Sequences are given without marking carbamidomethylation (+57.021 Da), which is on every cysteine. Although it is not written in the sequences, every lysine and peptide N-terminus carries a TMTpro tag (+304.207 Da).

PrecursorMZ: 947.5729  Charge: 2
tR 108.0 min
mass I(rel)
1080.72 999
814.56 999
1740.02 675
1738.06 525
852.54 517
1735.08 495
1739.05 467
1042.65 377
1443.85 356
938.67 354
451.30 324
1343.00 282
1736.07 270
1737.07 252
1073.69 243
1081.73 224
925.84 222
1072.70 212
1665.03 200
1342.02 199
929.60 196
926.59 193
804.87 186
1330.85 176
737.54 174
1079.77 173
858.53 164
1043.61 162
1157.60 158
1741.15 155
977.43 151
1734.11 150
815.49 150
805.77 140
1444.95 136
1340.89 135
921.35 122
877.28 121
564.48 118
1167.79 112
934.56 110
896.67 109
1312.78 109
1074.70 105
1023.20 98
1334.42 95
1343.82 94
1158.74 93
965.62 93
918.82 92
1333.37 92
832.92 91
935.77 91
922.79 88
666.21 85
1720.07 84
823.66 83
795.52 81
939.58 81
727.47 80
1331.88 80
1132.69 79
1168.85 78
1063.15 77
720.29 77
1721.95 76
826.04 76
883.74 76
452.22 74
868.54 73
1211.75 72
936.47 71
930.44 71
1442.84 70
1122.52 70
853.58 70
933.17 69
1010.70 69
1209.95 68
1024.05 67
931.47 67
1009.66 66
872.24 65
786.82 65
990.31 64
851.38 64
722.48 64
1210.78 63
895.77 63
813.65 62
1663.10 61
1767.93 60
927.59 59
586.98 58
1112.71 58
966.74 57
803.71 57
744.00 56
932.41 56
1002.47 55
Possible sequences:
- KDLDSYLK: 99%
Molecular formula: C68[13C]21H147N13[15N]6O24; Error: -4.2 ppm; Explained intensity: 41%; Backbone bonds with an ion: 7 of 7; Protein: CCR4-NOT transcription complex subunit 1 (CNOT1, A5YKK6); Protein positions: 2178-2185; Organism: Homo sapiens; Measured neutral mass: 1893.131 Da
Marked peaks: 451.30 y1, 564.48 y2, 727.47 y3, 814.56 y4, 929.60 y5, 1042.65 y6, 1157.60 y7, 737.54 b1, 852.54 b2, 965.62 b3, 1080.72 b4, 1167.79 b5, 1330.85 b6, 1443.85 b7, 722.48 b7^2, 1312.78 b6-H2O, 938.67 p-H2O^2, 452.22 y1 isotope, 815.49 y4 isotope, 853.58 b2 isotope, 930.44 y5 isotope, 966.74 b3 isotope, 1043.61 y6 isotope, 1081.73 b4 isotope, 1158.74 y7 isotope, 1168.85 b5 isotope, 1331.88 b6 isotope, 1444.95 b7 isotope

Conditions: The analysed material came from Homo sapiens. Conditions of this sample: strain: HEK293A; material: cells; extract: streptavidin pulldown of biotinylated proteins; multiplexed conditions: Galphaq(Q209L)-TurboID, Galphaq(wild type)-TurboID, TurboID-CaaX control. Cleavage enzyme: trypsin. The instrument in this experiment was Orbitrap Fusion; ions were fragmented by CID. Expect fragment mass errors of up to 0.5 m/z.